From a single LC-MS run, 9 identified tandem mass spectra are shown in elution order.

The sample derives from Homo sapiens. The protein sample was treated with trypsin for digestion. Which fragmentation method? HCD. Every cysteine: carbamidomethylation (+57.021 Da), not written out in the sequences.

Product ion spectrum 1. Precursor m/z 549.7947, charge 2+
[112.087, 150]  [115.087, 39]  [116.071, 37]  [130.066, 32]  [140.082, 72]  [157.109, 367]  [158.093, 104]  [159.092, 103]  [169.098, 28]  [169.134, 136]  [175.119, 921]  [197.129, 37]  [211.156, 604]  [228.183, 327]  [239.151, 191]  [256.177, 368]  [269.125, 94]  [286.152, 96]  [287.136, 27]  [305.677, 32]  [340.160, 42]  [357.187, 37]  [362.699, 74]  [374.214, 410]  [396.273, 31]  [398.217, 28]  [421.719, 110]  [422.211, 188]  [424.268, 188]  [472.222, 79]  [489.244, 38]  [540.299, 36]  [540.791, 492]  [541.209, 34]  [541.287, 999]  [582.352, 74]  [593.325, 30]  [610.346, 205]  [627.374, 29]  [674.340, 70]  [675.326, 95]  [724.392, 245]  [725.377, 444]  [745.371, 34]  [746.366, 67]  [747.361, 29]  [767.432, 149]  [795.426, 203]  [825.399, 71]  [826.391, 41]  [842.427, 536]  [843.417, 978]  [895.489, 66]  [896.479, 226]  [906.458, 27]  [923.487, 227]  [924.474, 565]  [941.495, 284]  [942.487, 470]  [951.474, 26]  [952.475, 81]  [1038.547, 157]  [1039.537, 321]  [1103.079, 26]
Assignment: RVPAWNAQ[Deamidated]R - 90%; or RVPAWN[Deamidated]AQR - 5%
The fragments leave the site open.
Modifications: deamidation on Q8 | Precursor error: +1.7 ppm | Backbone bonds with an ion: 8 of 8 | Observed mass: 1097.575 Da
Peak annotations (first sequence):
112.087 imm. R-17
157.109 y1-18
158.093 y1-17
159.092 imm. W
169.098 internal PA
169.134 internal VP-28
175.119 y1
197.129 internal VP
228.183 a2
239.151 b2-17
256.177 b2
286.152 y2-18
287.136 y2-17
305.677 b5^2+
357.187 y3-18
362.699 b6^2+
396.273 a4
398.217 b7^2+
422.211 y7^2+
424.268 b4
472.222 y4-17
489.244 y4
540.791 parent-18^2+
541.287 parent-17^2+
582.352 a5
593.325 b5-17
610.346 b5
675.326 y5
724.392 b6
746.366 y6
767.432 a7
795.426 b7
826.391 y7-17
843.417 y7
896.479 a8
906.458 b8-18
924.474 b8
942.487 y8

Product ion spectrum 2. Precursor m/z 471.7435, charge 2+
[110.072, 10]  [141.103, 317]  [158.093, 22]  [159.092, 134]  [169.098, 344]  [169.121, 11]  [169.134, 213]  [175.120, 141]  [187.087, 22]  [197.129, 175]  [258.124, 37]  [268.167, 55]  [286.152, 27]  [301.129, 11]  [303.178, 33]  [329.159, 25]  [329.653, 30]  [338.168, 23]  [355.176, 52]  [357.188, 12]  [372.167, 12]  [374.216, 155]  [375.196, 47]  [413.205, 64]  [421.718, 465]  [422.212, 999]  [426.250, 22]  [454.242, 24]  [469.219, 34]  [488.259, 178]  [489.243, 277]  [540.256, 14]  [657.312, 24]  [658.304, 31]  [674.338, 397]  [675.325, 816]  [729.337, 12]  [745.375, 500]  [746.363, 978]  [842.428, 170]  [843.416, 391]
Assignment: VPAWN[Deamidated]AQR - 99%
Modifications: deamidation on N5 | Precursor error: +0.6 ppm | Backbone bonds with an ion: 7 of 7 | Observed mass: 941.472 Da
Peak annotations:
141.103 internal PA-28
158.093 y1-17
159.092 imm. W
169.098 internal PA
169.134 a2
175.120 y1
197.129 b2
258.124 internal AW
268.167 b3
286.152 y2-17
303.178 y2
329.653 y5-17^2+
338.168 y5^2+
355.176 internal PAW
357.188 y3-17
374.216 y3
422.212 y7^2+
426.250 a4
454.242 b4
489.243 y4
658.304 y5-17
675.325 y5
729.337 y6-17
746.363 y6
843.416 y7

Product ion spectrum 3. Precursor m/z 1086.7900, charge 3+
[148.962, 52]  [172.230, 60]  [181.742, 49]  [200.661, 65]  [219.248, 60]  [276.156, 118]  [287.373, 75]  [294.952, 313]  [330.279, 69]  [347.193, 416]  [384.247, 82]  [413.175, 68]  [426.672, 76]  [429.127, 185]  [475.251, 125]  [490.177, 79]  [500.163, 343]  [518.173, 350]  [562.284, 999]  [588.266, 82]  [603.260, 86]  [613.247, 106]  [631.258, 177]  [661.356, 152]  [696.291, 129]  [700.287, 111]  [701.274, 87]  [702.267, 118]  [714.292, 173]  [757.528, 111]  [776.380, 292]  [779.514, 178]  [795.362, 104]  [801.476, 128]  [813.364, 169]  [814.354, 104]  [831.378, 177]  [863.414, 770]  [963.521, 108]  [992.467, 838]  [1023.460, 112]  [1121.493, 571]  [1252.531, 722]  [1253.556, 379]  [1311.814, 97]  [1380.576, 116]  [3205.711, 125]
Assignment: ESDDALTVNEETSEENNQMEESDVSQAEK as its M+1 isotope - 90%
Modifications: none | Backbone bonds with an ion: 13 of 28 | Observed mass: 3257.348 Da (M+1 peak)
Peak annotations:
276.156 y2
347.193 y3
429.127 b4-18
475.251 y4
490.177 a5
500.163 b5-18
518.173 b5
562.284 y5
603.260 a6
613.247 b6-18
631.258 b6
661.356 y6
714.292 b7-18
776.380 y7
813.364 b8-18
831.378 b8
863.414 y8
992.467 y9
1121.493 y10
1252.531 y11

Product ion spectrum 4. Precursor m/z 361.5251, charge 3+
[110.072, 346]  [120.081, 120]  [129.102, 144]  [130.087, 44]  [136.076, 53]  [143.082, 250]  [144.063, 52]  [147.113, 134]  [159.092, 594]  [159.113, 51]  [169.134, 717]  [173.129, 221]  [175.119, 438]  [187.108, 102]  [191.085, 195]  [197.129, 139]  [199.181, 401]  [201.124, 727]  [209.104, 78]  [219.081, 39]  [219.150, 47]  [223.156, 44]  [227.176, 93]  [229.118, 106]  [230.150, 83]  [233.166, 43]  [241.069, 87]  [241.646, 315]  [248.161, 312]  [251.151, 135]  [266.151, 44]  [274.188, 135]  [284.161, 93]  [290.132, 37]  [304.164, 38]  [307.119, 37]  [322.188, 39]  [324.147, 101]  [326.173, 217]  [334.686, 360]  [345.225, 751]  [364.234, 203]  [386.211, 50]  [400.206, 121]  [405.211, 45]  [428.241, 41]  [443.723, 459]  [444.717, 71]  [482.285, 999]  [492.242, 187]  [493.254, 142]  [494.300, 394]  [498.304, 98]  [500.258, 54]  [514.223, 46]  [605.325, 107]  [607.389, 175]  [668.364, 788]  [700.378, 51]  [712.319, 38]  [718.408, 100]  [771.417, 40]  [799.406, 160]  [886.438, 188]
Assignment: PVSMWHAVR - 99%
Modifications: none | Precursor error: +4.0 ppm | Backbone bonds with an ion: 8 of 8 | Observed mass: 1081.553 Da
Peak annotations:
110.072 imm. H
159.092 imm. W
159.113 internal VS-28
169.134 a2
175.119 y1
187.108 internal VS
191.085 internal SM-28
197.129 b2
209.104 internal HA
219.081 internal SM
241.646 y4^2+
266.151 b3-18
274.188 y2
284.161 b3
324.147 internal WH
326.173 y5-17^2+
334.686 y5^2+
345.225 y3
400.206 y6^2+
443.723 y7^2+
482.285 y4
493.254 y8^2+
668.364 y5
799.406 y6
886.438 y7

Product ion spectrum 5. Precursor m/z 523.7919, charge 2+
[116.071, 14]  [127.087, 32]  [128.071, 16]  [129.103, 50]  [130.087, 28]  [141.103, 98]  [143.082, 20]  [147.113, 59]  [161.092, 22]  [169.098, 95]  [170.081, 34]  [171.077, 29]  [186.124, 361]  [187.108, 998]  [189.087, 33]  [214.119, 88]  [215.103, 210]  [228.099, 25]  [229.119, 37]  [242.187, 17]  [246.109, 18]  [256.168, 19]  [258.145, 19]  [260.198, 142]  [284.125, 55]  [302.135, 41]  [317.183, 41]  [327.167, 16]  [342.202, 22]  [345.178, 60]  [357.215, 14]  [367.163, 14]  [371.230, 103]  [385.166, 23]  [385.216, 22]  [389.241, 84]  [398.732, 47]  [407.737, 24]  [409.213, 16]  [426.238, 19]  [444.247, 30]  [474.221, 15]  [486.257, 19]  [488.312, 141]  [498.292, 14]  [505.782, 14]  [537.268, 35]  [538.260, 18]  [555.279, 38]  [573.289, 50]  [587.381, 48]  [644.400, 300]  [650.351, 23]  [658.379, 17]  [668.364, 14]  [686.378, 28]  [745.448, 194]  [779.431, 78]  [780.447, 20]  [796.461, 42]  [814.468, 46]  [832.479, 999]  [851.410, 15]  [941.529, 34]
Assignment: N[Deamidated]VSTGVVELK - 99%
Modifications: deamidation on N1 | Precursor error: +3.5 ppm | Backbone bonds with an ion: 8 of 9 | Observed mass: 1045.569 Da
Peak annotations:
129.103 y1-18
130.087 y1-17
147.113 y1
161.092 internal ST-28
171.077 internal ST-18
187.108 a2
189.087 internal ST
215.103 b2
228.099 internal STG-18
229.119 internal VE
242.187 y2-18
246.109 internal STG
256.168 internal GVV
258.145 internal TGV
260.198 y2
284.125 b3-18
302.135 b3
342.202 internal VEL
345.178 internal VSTG
357.215 internal TGVV
371.230 y3-18
389.241 y3
407.737 y8-18^2+
488.312 y4
587.381 y5
644.400 y6
745.448 y7
814.468 y8-18
832.479 y8

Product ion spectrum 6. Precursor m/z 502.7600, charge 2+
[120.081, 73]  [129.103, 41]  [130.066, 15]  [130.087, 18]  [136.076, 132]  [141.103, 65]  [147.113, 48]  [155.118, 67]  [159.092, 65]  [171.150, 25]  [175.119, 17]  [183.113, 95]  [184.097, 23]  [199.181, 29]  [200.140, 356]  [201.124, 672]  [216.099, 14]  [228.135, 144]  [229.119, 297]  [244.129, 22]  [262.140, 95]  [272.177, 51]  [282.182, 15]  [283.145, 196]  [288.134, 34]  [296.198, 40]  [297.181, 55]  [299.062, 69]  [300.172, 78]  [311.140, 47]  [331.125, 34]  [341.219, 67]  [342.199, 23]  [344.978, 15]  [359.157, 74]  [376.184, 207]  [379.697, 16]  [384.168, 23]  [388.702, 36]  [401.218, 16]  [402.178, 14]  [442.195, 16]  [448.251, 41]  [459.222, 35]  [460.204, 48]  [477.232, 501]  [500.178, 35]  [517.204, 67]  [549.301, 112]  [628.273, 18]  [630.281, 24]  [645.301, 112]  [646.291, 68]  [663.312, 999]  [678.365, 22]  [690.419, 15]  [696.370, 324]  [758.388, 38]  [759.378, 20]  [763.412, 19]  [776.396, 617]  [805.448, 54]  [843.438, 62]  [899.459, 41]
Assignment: N[Deamidated]LIWTNDK - 95%
Modifications: deamidation on N1 | Precursor error: +7.9 ppm | Backbone bonds with an ion: 6 of 7 | Observed mass: 1003.505 Da
Peak annotations:
129.103 y1-18
130.087 y1-17
147.113 y1
159.092 imm. W
201.124 a2
216.099 internal TN
229.119 b2
244.129 y2-18
262.140 y2
272.177 internal IW-28
288.134 internal WT
300.172 internal IW
331.125 internal TND
342.199 b3
359.157 y3-17
376.184 y3
379.697 y6-18^2+
384.168 internal WTN-18
388.702 y6^2+
401.218 internal IWT
402.178 internal WTN
459.222 y4-18
460.204 y4-17
477.232 y4
517.204 internal WTND
645.301 y5-18
646.291 y5-17
663.312 y5
758.388 y6-18
776.396 y6

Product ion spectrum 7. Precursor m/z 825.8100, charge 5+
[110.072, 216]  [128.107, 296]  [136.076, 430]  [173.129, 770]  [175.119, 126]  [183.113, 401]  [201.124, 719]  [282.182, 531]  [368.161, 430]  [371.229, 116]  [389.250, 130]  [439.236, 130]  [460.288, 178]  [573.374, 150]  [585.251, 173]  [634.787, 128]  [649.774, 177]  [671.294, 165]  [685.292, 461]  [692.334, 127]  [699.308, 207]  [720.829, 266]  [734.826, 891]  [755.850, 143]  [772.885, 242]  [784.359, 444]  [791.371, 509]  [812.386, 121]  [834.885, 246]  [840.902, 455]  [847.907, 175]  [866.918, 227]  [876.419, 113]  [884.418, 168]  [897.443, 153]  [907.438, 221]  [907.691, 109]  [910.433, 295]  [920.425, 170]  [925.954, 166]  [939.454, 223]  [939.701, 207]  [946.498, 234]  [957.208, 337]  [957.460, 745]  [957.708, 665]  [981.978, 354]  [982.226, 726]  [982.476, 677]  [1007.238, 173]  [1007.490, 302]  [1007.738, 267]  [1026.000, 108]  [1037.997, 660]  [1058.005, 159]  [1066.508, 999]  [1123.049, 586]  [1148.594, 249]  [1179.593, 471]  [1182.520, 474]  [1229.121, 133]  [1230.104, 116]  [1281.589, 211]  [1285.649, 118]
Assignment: VTVAESSSDGRGDNVGHVIIGPSASGMGTTHWNQM[Oxidation]LATLR - 90%
Modifications: oxidation on M35 | Precursor error: +8.1 ppm | Backbone bonds with an ion: 16 of 39 | Observed mass: 4124.014 Da
Peak annotations:
110.072 imm. H
173.129 a2
175.119 y1
183.113 b2-18
201.124 b2
282.182 b3-18
371.229 b4
389.250 y3
460.288 y4
573.374 y5
692.334 y19^3+
772.885 y13^2+
834.885 b17^2+
866.918 y15^2+
884.418 b18^2+
910.433 y16^2+
1037.997 y19^2+
1066.508 y20^2+
1123.049 y21^2+
1148.594 y9
1179.593 y22^2+
1229.121 y23^2+
1285.649 y10

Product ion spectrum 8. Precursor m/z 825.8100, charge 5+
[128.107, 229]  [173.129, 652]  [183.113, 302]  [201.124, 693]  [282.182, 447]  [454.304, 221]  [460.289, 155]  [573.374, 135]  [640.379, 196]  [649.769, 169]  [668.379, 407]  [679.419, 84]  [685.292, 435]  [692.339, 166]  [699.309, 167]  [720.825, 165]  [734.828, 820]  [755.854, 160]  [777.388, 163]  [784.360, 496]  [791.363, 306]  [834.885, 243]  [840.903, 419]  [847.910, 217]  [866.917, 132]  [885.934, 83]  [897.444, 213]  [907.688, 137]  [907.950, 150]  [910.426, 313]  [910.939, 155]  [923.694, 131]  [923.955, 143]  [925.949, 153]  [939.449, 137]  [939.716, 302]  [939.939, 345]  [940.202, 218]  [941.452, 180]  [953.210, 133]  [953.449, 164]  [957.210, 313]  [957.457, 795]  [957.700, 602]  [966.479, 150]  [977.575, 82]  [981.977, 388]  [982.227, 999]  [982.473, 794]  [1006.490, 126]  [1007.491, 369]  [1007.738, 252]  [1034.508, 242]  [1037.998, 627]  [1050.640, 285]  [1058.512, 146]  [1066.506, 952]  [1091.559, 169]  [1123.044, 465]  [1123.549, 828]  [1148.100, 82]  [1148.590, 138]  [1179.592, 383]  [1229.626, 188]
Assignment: VTVAESSSDGRGDNVGHVIIGPSASGMGTTHWNQM[Oxidation]LATLR - 85%; or another sequence or form - 15%
Modifications: oxidation on M35 | Precursor error: +8.1 ppm | Backbone bonds with an ion: 11 of 39 | Observed mass: 4124.014 Da
Peak annotations:
173.129 a2
183.113 b2-18
201.124 b2
282.182 b3-18
460.289 y4
573.374 y5
692.339 y19^3+
834.885 b17^2+
866.917 y15^2+
910.426 y16^2+
1034.508 y20-64^2+
1037.998 y19^2+
1066.506 y20^2+
1123.044 y21^2+
1123.549 y21^2+ isotope
1148.590 y9
1179.592 y22^2+

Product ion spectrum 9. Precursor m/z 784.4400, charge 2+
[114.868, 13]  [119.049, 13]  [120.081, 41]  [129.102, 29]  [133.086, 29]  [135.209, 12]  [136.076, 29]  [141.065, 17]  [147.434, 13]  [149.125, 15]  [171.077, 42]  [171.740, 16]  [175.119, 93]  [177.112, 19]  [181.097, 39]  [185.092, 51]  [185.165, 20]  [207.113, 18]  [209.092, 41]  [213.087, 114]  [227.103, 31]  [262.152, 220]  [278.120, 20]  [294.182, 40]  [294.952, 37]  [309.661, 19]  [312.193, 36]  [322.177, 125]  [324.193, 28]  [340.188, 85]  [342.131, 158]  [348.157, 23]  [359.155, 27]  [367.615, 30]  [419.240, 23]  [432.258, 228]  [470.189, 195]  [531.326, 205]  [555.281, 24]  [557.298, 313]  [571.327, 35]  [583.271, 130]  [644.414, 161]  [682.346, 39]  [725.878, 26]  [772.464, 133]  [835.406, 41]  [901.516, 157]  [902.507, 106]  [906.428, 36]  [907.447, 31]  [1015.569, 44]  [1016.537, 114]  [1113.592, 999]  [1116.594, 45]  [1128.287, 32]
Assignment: [Acetyl]-VSLLPDEQIVGISR - 99%
Modifications: acetylation on the N-terminus | Precursor error: +2.4 ppm | Backbone bonds with an ion: 9 of 13 | Observed mass: 1566.865 Da
Peak annotations:
175.119 y1
185.092 internal PD-28
213.087 internal PD
262.152 y2
324.193 b3-18
342.131 internal PDE
432.258 y4
470.189 internal PDEQ
531.326 y5
557.298 y10^2+
583.271 internal PDEQI
644.414 y6
682.346 internal PDEQIV
772.464 y7
901.516 y8
907.447 b8-17
1016.537 y9
1113.592 y10